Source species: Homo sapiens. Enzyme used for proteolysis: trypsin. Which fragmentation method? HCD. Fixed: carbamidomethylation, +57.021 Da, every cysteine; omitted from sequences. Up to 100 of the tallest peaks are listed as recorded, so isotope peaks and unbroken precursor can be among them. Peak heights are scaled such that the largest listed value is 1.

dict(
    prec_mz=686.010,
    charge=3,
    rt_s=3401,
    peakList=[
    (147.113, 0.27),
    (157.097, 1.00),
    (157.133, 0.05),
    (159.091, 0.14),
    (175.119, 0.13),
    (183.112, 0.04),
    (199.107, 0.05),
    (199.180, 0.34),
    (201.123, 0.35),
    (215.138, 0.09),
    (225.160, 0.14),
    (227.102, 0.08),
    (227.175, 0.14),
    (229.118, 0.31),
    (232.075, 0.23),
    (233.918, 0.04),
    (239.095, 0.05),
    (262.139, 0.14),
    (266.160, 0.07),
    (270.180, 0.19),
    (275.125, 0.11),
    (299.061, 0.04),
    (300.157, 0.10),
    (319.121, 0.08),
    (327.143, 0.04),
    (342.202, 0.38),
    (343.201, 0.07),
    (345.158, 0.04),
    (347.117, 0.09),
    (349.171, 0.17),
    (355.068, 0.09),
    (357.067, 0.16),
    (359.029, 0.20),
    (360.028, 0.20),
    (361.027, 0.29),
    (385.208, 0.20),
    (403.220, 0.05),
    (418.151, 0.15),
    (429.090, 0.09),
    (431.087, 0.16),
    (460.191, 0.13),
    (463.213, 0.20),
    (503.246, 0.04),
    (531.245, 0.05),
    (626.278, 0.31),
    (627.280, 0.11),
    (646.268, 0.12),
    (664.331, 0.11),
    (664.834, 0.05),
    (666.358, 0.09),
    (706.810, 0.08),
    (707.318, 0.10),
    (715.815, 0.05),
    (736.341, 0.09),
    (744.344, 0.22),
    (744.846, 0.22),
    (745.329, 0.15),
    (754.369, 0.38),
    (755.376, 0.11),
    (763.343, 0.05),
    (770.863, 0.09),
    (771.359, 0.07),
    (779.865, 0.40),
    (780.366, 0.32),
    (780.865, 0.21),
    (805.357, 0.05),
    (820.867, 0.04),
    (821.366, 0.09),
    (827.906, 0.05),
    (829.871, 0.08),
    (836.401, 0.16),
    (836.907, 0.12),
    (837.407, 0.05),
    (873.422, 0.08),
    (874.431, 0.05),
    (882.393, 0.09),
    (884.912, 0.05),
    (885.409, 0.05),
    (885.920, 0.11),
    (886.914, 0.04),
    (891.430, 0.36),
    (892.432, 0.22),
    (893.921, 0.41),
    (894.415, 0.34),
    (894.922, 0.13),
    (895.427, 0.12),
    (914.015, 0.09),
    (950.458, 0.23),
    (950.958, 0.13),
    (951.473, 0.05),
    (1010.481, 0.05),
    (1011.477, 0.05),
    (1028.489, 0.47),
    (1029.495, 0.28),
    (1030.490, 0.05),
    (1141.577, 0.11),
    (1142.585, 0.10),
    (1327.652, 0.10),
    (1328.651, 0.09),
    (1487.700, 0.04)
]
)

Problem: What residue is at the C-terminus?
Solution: That is lysine (K).

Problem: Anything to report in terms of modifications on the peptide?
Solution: Yes, modified as follows: carbamylation on the N-terminus.

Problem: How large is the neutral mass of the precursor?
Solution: The calculation (m/z − 1.00728) × 3 returns 2055.008 Da.

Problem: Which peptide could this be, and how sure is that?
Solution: (carb)-LLDIACWIHHKYNSDK
Confidence: 99%

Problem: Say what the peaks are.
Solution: y1 147.113 | b1 157.097 | imm W 159.091 | int. LD-28 201.123 | int. LD 229.118 | int. AC 232.075 | y2 262.139 | int. HK 266.160 | b2 270.180 | int. HH 275.125 | int. DIA 300.157 | int. CW-28 319.121 | int. LDI 342.202 | int. IAC 345.158 | int. CW 347.117 | y3 349.171 | b3 385.208 | int. HHK 403.220 | int. ACW 418.151 | y4 463.213 | y5 626.278 | y5 M+1 627.280 | y10(2+) 664.331 | y10(2+) M+1 664.834 | y11(2+) 744.344 | y11(2+) M+1 744.846 | y6 754.369 | y6 M+1 755.376 | y12-18(2+) 770.863 | y12-18(2+) M+1 771.359 | y12(2+) 779.865 | y12(2+) M+1 780.366 | y12(2+) M+2 780.865 | y13(2+) 836.401 | y13(2+) M+1 836.907 | y13(2+) M+2 837.407 | y7-18 873.422 | y7-18 M+1 874.431 | y14-18(2+) 884.912 | y14-18(2+) M+1 885.409 | y7 891.430 | y7 M+1 892.432 | y14(2+) 893.921 | y14(2+) M+1 894.415 | y14(2+) M+2 894.922 | y14(2+) M+3 895.427 | y15(2+) 950.458 | y15(2+) M+1 950.958 | y8-18 1010.481 | y8-18 M+1 1011.477 | y8 1028.489 | y8 M+1 1029.495 | y8 M+2 1030.490 | y9 1141.577 | y9 M+1 1142.585 | y10 1327.652 | y10 M+1 1328.651 | y11 1487.700

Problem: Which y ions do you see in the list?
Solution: y1, y2, y3, y4, y5, y6, y7, y8, y9, y10, y11, y12, y13, y14 and y15.

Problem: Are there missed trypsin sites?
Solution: The count is 1, after K11.

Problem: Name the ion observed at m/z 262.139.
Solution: It is y2 at m/z 262.139: the last 2 residues (DK), charge 1+.